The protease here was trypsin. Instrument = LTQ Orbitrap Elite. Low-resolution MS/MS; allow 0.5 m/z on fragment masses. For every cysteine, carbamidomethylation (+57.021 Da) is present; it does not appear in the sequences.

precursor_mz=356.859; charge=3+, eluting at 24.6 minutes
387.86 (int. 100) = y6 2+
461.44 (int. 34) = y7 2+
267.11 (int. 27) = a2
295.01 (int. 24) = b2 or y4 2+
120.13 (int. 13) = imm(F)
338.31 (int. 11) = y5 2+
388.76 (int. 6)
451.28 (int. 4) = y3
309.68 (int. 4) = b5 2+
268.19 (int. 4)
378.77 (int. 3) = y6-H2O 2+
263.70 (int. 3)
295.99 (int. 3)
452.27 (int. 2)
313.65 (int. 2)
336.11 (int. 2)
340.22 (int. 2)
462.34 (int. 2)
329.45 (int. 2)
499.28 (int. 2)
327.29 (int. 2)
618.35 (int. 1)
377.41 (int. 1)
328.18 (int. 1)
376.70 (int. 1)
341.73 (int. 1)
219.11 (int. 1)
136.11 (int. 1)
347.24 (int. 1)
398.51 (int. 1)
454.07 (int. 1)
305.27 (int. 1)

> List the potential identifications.
FFVSHYIR
Conf.: almost certain, 99%
Lower-ranked matches: none